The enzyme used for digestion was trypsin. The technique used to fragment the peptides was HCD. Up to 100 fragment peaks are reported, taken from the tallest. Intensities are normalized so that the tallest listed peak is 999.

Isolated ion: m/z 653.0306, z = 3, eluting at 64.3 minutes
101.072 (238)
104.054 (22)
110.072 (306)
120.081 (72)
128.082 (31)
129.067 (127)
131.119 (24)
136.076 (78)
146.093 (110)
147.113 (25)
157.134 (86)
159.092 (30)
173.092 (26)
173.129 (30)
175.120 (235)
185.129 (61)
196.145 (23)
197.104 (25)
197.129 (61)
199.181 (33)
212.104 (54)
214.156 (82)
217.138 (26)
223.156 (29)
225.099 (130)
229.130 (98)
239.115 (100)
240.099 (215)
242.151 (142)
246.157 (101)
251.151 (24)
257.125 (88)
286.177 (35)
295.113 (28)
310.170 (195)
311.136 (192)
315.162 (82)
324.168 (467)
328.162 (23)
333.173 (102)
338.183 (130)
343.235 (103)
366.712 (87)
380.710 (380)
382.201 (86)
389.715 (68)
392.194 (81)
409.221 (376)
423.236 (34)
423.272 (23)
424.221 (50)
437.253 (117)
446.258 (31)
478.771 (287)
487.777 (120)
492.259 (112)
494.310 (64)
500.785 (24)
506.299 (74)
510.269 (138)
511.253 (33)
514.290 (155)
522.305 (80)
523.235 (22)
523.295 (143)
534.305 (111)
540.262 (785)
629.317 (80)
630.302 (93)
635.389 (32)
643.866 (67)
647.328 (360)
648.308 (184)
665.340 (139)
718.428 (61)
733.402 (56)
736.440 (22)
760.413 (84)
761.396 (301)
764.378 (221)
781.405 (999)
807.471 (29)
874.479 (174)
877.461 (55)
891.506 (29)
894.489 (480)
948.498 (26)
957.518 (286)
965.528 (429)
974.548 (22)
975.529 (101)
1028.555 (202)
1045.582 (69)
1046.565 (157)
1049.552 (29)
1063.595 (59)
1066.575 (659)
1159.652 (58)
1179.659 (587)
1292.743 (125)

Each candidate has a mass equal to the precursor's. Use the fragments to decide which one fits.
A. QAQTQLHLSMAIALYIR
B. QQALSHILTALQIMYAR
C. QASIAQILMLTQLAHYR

Option B: QQALSHILTALQIMYAR.

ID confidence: very strong
Annotation: 101.07 a1 | 104.05 Imm-M | 110.07 Imm-H | 136.08 Imm-Y | 157.13 internal-AL-CO | 173.09 internal-TA | 175.12 y1 | 185.13 internal-AL | 197.10 internal-SH-CO | 214.16 internal-LQ-CO | 223.16 internal-HI-CO | 225.10 internal-SH | 229.13 a2 | 239.12 b2-H2O | 240.10 b2-NH3 | 242.15 internal-LQ | 246.16 y2 | 251.15 internal-HI | 257.13 b2 | 286.18 internal-LTA | 295.11 internal-MY | 311.14 b3-NH3 | 324.17 b6-H2O^2 | 328.16 b3 | 333.17 b6^2 | 338.18 internal-LSH | 380.71 b7-H2O^2 | 389.72 b7^2 | 392.19 y3-NH3 | 409.22 y3 | 423.24 b4-H2O | 424.22 b4-NH3 | 437.25 b8-H2O^2 | 446.26 b8^2 | 487.78 b9-H2O^2 | 510.27 b5-H2O | 511.25 b5-NH3 | 523.24 y4-NH3 | 523.30 b10-H2O^2 | 540.26 y4 | 643.87 b12-H2O^2 | 647.33 b6-H2O | 648.31 b6-NH3 | 665.34 b6 | 760.41 b7-H2O | 761.40 b7-NH3 | 764.38 y6-NH3 | 781.41 y6 | 874.48 b8-NH3 | 877.46 y7-NH3 | 891.51 b8 | 894.49 y7 | 948.50 y8-NH3 | 965.53 y8 | 974.55 b9-H2O | 975.53 b9-NH3 | 1045.58 b10-H2O | 1046.57 b10-NH3 | 1049.55 y9-NH3 | 1063.60 b10 | 1066.58 y9 | 1159.65 b11-NH3 | 1179.66 y10 | 1292.74 y11